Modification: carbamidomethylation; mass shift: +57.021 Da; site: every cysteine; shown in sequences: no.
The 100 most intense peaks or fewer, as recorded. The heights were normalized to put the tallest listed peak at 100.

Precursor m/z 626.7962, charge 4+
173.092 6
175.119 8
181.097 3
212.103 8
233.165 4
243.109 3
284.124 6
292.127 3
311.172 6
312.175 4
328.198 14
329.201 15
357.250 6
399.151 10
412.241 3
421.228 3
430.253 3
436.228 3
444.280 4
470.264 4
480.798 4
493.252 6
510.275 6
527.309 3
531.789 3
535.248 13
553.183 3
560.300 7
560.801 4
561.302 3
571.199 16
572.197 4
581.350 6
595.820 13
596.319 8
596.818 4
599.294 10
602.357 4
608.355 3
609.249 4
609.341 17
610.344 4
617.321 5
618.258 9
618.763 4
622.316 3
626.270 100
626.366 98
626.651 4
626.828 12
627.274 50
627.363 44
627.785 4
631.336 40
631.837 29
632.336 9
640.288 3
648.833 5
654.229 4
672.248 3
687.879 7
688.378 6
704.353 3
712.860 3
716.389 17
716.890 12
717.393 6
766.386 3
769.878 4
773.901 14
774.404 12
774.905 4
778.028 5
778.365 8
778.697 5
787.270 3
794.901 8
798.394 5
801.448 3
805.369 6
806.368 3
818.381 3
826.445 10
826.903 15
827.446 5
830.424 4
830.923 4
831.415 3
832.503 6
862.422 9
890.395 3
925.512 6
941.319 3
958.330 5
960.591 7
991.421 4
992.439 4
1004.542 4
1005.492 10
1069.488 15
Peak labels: y3 +PIK 357.25, y4 +S 444.28, y6 +SA 602.36, y8 +SH 826.45, y9 +V 925.51, y10++ +H 531.79, y11++ +G 560.30, y12++ +A 595.82, y13++ +A 631.34, y13+++ 421.23, y14++ +I 687.88, y15++ +G 716.39, y16++ +N[Deamidated] 773.90, y24+++ 778.03, b2 +TA 173.09, int PGE 284.12, int PGED 399.15, int PGEDGD 571.20, y11++ 13C 560.80, y11++ 13C2 561.30, int PGEDGD 13C 572.20, y12++ 13C 596.32, y12++ 13C2 596.82, y13++ 13C 631.84, y13++ 13C2 632.34, y14++ 13C 688.38, y15++ 13C 716.89, y15++ 13C2 717.39, y16++ 13C 774.40, y16++ 13C2 774.91, y24+++ 13C 778.37, y24+++ 13C2 778.70, y8 13C 827.45
Top hit: TAPGEDGDTNN[Deamidated]GIAAGHVSHSASPIK
Match confidence: 95%
Calculated monoisotopic mass: 2503.1575 Da
Matched intensity: 31%
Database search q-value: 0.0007
Species: Ectocarpus siliculosus
Order not fixed by the main ion series: T1-A2, P3-N10, S19-H20, S21-A22, P24-K26

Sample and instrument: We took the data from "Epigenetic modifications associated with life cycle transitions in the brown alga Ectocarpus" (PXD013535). The sample under study is from Ectocarpus siliculosus. Experimental condition: strain: Ec32; material: histones from isolated nuclei; extract: acid-extracted histones, SDS-PAGE gel band, protease digest. Proteolytic enzyme: trypsin. Note that the data were acquired on Q Exactive HF-X with HCD fragmentation.